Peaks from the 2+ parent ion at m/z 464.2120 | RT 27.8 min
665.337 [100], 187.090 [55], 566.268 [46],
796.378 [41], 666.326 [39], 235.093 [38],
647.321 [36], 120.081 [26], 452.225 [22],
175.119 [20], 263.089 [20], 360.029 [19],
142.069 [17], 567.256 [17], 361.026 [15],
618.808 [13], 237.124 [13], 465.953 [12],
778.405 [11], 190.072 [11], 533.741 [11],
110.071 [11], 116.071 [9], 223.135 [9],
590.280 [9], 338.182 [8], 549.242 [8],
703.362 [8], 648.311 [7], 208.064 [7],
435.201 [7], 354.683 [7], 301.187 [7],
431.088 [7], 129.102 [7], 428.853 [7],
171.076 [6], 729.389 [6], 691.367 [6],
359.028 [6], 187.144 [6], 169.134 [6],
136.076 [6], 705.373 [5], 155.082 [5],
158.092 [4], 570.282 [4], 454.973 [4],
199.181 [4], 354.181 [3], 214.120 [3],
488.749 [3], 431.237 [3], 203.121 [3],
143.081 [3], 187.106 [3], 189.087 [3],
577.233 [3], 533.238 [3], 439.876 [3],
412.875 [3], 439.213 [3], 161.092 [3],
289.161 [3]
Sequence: MMVNNYR
P(correct): 0.99
Runners-up: -
Modified residues: none
Chemical formula: C38H62N12O11S2
Calculated mass: 926.4102 Da
Source protein: Carbonic anhydrase 5A, mitochondrial (CA5A, P35218)
Organism: Homo sapiens
Precursor neutral mass: 926.409 Da
Peak assignments:
mz,ion
665.337,y5+
566.268,y4+
796.378,y6+
235.093,a2+
452.225,y3+
175.119,y1+
263.089,b2+
338.182,y2+
549.242,y4-NH3+
648.311,y5-NH3+
435.201,y3-NH3+
136.076,imm. Y
158.092,y1-NH3+
214.120,int(VN)

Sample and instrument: Biological source: Homo sapiens. Cleavage enzyme: trypsin. Fragmentation was carried out by HCD.